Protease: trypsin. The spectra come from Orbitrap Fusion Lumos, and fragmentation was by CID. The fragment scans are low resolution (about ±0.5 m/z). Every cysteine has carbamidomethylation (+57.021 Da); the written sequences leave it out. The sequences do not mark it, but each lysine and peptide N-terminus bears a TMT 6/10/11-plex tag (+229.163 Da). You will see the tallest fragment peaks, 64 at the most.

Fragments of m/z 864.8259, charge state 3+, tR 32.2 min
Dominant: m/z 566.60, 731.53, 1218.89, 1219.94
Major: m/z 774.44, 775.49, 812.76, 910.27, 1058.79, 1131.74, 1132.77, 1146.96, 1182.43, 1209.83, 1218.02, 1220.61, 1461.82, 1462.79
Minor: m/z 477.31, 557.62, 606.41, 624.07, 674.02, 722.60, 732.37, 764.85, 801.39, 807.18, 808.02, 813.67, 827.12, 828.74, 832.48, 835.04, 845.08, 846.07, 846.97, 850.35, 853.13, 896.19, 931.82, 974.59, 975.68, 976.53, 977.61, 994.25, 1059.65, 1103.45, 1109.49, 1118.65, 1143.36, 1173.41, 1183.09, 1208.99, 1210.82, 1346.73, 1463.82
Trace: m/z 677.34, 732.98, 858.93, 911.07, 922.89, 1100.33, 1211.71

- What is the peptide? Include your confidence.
  ASSQQEKEDKPAETK (near certain, 99%)

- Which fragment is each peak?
  566.60 -> y6(2+); 731.53 -> b5 or b9(2+); 910.27 -> b10(2+); 774.44 -> y5; 1461.82 -> b9; 1131.74 -> y6; 1462.79 -> b9 iso1; 1132.77 -> y6 iso1; 1058.79 -> b13(2+); 1146.96 -> y14(2+); 775.49 -> y5 iso1; 832.48 -> a6; 674.02 -> b8(2+); 477.31 -> y2; 624.07 -> y7(2+); 1103.45 -> y13(2+); 931.82 -> y10(2+); 606.41 -> y3; 994.25 -> b12(2+); 1346.73 -> b8; 677.34 -> y4